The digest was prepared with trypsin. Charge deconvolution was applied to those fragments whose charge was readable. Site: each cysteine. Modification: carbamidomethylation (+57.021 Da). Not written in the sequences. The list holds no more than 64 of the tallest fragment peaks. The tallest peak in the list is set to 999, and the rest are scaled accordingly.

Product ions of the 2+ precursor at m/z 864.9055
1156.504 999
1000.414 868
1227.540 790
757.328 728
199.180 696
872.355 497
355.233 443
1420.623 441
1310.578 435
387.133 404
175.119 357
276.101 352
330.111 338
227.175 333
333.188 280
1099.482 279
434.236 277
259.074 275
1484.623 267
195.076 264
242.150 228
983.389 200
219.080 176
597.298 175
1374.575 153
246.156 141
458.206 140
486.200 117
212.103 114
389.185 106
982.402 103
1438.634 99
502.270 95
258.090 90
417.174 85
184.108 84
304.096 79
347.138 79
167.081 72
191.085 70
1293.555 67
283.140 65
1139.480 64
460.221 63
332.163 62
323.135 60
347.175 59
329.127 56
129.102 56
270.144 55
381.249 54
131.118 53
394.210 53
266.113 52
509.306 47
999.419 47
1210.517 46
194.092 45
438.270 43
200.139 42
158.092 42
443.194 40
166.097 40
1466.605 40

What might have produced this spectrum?
LLQM(ox)AGVQDCYTSAR, probability 99%

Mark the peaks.
1156.504 y(10); 1000.414 y(8); 1227.540 y(11); 757.328 y(6); 199.180 a(2); 872.355 y(7); 355.233 b(3); 1310.578 y(12)-64; 175.119 y(1); 276.101 int(QM(ox)); 227.175 b(2); 333.188 y(3); 1099.482 y(9); 434.236 y(4); 1484.623 y(13)-18; 242.150 int(LQ); 983.389 y(8)-17; 219.080 int(M(ox)A); 597.298 y(5); 1374.575 y(12); 246.156 y(2); 389.185 int(LQM(ox)); 982.402 y(8)-18; 1438.634 y(13)-64; 502.270 b(4); 347.138 int(QM(ox)A); 191.085 int(M(ox)A-28); 1139.480 y(10)-17; 460.221 int(LQM(ox)A); 509.306 b(5)-64; 1210.517 y(11)-17; 438.270 b(4)-64; 158.092 y(1)-17